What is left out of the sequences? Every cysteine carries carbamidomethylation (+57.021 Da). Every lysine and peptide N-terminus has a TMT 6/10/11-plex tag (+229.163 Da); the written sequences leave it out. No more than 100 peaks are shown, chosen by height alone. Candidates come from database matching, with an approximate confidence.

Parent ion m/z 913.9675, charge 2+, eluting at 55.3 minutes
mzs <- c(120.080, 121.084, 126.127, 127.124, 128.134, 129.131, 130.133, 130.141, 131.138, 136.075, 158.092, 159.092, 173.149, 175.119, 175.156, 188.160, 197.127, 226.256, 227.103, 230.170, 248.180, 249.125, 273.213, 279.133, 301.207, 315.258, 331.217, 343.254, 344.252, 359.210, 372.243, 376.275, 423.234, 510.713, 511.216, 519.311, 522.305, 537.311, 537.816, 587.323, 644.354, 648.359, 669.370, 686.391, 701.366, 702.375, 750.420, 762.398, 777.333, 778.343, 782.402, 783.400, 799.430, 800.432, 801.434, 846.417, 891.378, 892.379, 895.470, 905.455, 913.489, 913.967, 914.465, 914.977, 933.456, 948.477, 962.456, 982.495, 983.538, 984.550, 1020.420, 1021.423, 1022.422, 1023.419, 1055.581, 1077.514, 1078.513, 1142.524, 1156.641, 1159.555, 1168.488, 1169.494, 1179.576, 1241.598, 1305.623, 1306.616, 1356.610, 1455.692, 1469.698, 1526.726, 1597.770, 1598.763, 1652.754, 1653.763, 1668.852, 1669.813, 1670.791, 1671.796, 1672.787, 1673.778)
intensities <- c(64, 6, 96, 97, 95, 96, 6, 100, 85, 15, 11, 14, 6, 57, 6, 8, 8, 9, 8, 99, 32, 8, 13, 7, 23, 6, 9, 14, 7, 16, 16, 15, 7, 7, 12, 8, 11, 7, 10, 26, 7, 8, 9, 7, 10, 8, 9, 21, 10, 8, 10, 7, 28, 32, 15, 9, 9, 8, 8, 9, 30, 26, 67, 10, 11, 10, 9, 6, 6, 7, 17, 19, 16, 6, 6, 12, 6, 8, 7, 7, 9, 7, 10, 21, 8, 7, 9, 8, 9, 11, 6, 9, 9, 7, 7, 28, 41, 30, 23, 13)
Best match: AAFENWEVEVTFR
How sure: 99%
Alternative assignments: none close
Modified residues: only the fixed ones
Molecular formula: C82[13C]4H124N19[15N]O24
Matched intensity: 55%
Bond coverage: 10 of 12
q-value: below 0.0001
From protein: Protein ERGIC-53 (LMAN1, P49257)
Residues: 99-111
Species: Homo sapiens
Precursor neutral mass: 1825.920 Da
Order taken from the database: V8-E9, T11-F12
What each peak is:
175.119: y1
423.234: y3
522.305: y4
750.420: y6
1179.576: y9
1455.692: y11
1526.726: y12
301.207: b1
372.243: b2
519.311: b3
648.359: b4
762.398: b5
948.477: b6
1077.514: b7
1305.623: b9
158.092: y1-NH3
1159.555: b8-NH3
273.213: a1
344.252: a2
905.455: precursor-NH3²⁺
913.967: precursor²⁺
120.080: imm. F
159.092: imm. W
230.170: whole tag
126.127: reporter ion
127.124: reporter ion
128.134: reporter ion
129.131: reporter ion
130.133: reporter ion
130.141: reporter ion
131.138: reporter ion
121.084: imm. F isotope
1078.513: b7 isotope
1306.616: b9 isotope

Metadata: Source organism: Homo sapiens. Conditions of this sample: strain: SaOS-2; material: osteosarcoma cells; tmt mix: MST4 overexpression and empty vector control, three replicates each. Enzymatic digestion was performed using trypsin. Acquired on Orbitrap Fusion with HCD.